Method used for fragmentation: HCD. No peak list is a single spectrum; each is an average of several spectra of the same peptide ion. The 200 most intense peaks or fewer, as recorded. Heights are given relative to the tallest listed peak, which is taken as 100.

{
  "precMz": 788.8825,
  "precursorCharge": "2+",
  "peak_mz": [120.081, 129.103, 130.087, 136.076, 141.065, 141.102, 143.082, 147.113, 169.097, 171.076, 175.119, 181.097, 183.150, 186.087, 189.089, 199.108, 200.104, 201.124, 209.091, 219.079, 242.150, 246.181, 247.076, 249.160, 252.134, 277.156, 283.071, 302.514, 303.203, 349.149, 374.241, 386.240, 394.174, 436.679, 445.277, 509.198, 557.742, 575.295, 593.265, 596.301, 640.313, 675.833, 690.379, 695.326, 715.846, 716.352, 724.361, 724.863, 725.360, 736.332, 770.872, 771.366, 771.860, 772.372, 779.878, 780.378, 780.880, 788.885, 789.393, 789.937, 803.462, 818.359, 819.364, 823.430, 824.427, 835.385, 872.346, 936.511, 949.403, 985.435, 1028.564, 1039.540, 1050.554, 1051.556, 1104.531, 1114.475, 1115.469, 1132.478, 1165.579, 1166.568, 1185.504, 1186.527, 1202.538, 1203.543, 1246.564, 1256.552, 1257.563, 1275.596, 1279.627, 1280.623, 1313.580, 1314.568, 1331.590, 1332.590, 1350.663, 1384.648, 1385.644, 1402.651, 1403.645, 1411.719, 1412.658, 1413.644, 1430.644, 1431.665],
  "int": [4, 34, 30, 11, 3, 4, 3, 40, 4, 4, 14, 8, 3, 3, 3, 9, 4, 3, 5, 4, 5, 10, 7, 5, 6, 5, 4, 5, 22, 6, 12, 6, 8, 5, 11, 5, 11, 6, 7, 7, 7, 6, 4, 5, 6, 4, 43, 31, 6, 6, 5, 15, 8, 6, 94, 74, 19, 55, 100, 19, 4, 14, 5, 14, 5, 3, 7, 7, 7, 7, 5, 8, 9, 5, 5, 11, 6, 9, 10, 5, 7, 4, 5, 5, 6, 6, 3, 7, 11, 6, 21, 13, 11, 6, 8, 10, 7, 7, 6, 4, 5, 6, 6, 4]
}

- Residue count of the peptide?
  15 residues in total.

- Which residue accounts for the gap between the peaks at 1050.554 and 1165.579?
  Measured gap 115.025 versus residue mass 115.027: a match to aspartate (D).

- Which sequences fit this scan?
  EPANDNINLEAAGVK and a sodium ion in place of a proton (+21.982 Da), position not fixed by the fragments
Assignment confidence: 99%

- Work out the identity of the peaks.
    129.103 y1-H2O+
  130.087 y1-NH3+
  141.102 PA-CO internal
  143.082 AA internal
  147.113 y1+
  169.097 PA internal
  186.087 AN internal
  199.108 a2+
  200.104 AAG internal
  209.091 b2-H2O+
  246.181 y2+
  303.203 y3+
  374.241 y4+
  394.174 b4-H2O+
  445.277 y5+
  509.198 b5-H2O+
  596.301 y6+
  640.313 y12++
  675.833 y13++
  715.846 y14-NH3++
  716.352 y14-NH3++ isotope
  724.361 y14++
  724.863 y14++ isotope
  725.360 y14++ 2nd isotope
  736.332 b7-H2O+
  779.878 prec-H2O++
  780.378 prec-H2O++ isotope
  780.880 prec-H2O++ 2nd isotope
  788.885 prec++
  789.393 prec++ isotope
  823.430 y8+
  824.427 y8+ isotope
  936.511 y9+
  1050.554 y10+
  1051.556 y10+ isotope
  1114.475 b10-H2O+
  1115.469 b10-H2O+ isotope
  1132.478 b10+
  1165.579 y11+
  1166.568 y11+ isotope
  1185.504 b11-H2O+
  1256.552 b12-H2O+
  1257.563 b12-H2O+ isotope
  1279.627 y12+
  1280.623 y12+ isotope
  1313.580 b13-H2O+
  1314.568 b13-H2O+ isotope
  1331.590 b13+
  1332.590 b13+ isotope
  1350.663 y13+
  1402.651 a14+
  1403.645 a14+ isotope
  1412.658 b14-H2O+
  1413.644 b14-H2O+ isotope
  1430.644 b14+
  1431.665 b14+ isotope

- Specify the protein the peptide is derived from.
  Glutathione reductase (gor, P06715), residues 264 to 278.

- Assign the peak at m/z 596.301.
  Peak m/z 596.301 -> y6+: the last 6 residues (EAAGVK), charge 1+.

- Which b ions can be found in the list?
  b10, b13 and b14.